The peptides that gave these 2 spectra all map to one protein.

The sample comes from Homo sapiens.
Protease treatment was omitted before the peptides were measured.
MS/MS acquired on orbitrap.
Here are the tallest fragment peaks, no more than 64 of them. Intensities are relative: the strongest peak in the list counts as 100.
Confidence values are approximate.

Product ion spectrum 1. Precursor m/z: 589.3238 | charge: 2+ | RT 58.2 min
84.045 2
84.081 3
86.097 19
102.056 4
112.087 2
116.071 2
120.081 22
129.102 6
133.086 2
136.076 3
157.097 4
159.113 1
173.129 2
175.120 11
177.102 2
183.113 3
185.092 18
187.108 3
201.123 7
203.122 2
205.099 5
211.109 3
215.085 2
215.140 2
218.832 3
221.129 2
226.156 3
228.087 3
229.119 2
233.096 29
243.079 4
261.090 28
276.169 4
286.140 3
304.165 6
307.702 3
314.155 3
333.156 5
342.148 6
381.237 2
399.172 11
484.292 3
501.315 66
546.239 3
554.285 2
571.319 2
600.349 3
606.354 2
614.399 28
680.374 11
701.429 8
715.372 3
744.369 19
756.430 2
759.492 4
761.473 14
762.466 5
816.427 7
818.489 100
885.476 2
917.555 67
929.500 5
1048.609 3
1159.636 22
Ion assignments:
imm E-H2O 84.045
imm K-NH3 84.081
imm L/I 86.097
a1 102.056
imm R-NH3 112.087
imm F 120.081
internal VG-CO 129.102
internal VG 157.097
y1 175.120
internal GF-CO 177.102
internal GF 205.099
internal PK 226.156
a2 233.096
b2-H2O 243.079
b2 261.090
y2 276.169
internal VGF 304.165
y5^2 307.702
b3-H2O 342.148
y6^2 381.237
b4-H2O 399.172
y4-NH3 484.292
y4 501.315
b5-H2O 546.239
y5 614.399
y6 761.473
y7 818.489
y8 917.555
y9 1048.609
Suggested sequence: EMVGFLPKTR (99%)

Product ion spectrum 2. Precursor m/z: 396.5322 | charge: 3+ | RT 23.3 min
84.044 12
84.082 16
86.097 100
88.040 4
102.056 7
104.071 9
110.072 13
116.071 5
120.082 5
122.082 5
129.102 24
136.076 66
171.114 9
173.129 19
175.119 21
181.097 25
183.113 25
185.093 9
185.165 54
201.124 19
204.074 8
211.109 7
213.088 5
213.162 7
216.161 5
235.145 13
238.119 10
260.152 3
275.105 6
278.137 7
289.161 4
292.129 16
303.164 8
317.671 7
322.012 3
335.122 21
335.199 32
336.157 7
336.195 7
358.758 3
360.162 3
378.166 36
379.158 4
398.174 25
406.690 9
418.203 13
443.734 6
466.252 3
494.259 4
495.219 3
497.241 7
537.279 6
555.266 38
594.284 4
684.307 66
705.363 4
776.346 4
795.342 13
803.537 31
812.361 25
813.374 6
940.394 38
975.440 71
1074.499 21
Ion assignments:
imm E-H2O 84.044
imm L/I 86.097
imm E 102.056
imm H 110.072
imm Y 136.076
y1 175.119
a2 185.165
b2 213.162
y4^2 278.137
internal YQ 292.129
y6-NH3^2 398.174
y6^2 406.690
y3 418.203
y4 555.266
y5 684.307
y6-NH3 795.342
y6 812.361
y7 975.440
y8 1074.499
Suggested sequence: LVYQEHNER (99%)

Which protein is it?
Unconventional myosin-IXa (MYO9A, B2RTY4).